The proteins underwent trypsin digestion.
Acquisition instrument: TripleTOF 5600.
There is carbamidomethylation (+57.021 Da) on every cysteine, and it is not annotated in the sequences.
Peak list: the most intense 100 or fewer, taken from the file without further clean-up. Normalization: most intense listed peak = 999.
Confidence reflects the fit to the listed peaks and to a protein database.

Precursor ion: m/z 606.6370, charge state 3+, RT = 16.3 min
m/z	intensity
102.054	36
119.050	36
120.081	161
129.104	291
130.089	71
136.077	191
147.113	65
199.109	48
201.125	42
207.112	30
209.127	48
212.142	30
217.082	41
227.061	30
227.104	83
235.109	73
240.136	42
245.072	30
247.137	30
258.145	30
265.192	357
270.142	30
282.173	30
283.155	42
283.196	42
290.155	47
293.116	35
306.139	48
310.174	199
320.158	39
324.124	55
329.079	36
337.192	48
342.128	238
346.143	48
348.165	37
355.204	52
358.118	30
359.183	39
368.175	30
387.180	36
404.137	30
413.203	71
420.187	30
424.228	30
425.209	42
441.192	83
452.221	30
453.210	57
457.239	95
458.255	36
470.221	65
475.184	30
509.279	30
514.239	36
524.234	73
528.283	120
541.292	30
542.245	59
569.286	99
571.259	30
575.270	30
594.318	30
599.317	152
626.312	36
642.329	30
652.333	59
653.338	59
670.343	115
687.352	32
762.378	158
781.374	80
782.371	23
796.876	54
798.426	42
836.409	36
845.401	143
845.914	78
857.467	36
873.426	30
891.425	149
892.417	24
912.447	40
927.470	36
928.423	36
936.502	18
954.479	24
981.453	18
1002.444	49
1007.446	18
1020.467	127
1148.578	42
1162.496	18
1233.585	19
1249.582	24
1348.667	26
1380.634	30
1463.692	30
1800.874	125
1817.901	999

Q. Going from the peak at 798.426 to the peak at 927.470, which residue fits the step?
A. A gap of 129.044 fits glutamate (E), residue mass 129.043.

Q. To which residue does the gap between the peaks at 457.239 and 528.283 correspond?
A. The distance between the peaks is 71.044, which fits the residue mass of alanine (A), 71.037.

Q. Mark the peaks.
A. 147.113 is y1; 310.174 is y2; 457.239 is y3; 528.283 is y4; 599.317 is y5; 762.378 is y6; 891.425 is y7; 1020.467 is y8; 1148.578 is y9; 1249.582 is y10; 1348.667 is y11; 1463.692 is y12; 796.876 is y13²⁺; 845.401 is y14²⁺; 355.204 is b3; 470.221 is b4; 569.286 is b5; 670.343 is b6; 798.426 is b7; 927.470 is b8; 836.409 is b14²⁺; 873.426 is y7-H2O; 1002.444 is y8-H2O; 209.127 is b2-NH3; 337.192 is b3-H2O; 452.221 is b4-H2O; 227.104 is b4-NH3²⁺; 652.333 is b6-H2O; 1817.901 is precursor; 342.128 is internal PED; 453.210 is internal YAAF; 542.245 is internal PEDVT; 102.054 is E immonium; 120.081 is F immonium; 136.077 is Y immonium

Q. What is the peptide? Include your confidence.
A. KPEDVTKEEYAAFYK
Probability correct: 99%

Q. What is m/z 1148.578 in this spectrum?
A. The peak at m/z 1148.578 is assigned to y9, which represents the last 9 residues (KEEYAAFYK), charge 1+.

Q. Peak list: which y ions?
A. y1, y2, y3, y4, y5, y6, y7, y8, y9, y10, y11, y12, y13 and y14.

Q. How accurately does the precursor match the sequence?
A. The theoretical value, m/z 606.6367, yields a relative error of +0.5 ppm.